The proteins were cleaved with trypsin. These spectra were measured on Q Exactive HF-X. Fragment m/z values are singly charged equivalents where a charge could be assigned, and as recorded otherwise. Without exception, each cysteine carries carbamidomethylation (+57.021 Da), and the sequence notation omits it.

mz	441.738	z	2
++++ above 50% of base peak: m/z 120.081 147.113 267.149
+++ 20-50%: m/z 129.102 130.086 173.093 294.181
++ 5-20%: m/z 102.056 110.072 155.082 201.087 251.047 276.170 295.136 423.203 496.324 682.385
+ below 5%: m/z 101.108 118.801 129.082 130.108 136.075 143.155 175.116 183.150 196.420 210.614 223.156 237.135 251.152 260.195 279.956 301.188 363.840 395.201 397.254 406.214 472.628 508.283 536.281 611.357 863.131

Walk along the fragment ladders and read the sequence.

Precursor record: m/z 441.738 | charge 2+ | neutral mass 881.461 Da.

y-ion ladder, read starting at the C-terminus, from H2O plus a proton (19.018):
y1 147.113: +128.095 = K
y2 260.195: +113.082 = L/I
y3 397.254: +137.059 = H
y4 496.324: +99.070 = V
y5 611.357: +115.033 = D
y6 682.385: +71.028 = A
Mass difference, last y ion to MH+: 200.08 = a gap, perhaps A + E

The steps fix <gap 200.08>ADVHLK, where a mass stands for residues that they leave open. Mass does not tell L from I, so L stands for either.

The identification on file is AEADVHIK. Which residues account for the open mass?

200.08 Da is AE, whose residues add up to 200.080.
Calculated mass 881.461 Da; observed 881.461 Da.

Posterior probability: 99%
Annotation:
y1: 147.113
y2: 260.195
y3: 397.254
y4: 496.324
y5: 611.357
y6: 682.385
y7(2+): 406.214
b2: 201.087
y1-H2O: 129.102
y1-NH3: 130.086
a2: 173.093
int(VH): 237.135
imm. K: 101.108
imm. E: 102.056
imm. H: 110.072
y1-H2O M+1: 130.108